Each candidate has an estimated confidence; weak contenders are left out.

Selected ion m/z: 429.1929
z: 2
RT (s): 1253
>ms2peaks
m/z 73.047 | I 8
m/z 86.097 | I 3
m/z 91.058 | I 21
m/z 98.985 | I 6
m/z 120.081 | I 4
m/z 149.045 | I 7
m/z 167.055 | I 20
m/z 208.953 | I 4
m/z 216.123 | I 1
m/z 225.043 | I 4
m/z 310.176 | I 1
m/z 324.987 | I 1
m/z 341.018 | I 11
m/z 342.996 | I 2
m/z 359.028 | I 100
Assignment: FNNGDYK
Certainty: 0.60
Precursor neutral mass: 856.371 Da
Peak assignments:
mz,ion
120.081,imm. F
310.176,y2

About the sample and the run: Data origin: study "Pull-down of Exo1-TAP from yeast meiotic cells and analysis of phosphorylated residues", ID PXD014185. This one is from Saccharomyces cerevisiae. The peptides result from digestion with trypsin. Peptides were fragmented with HCD and the spectra were recorded on Q Exactive HF-X.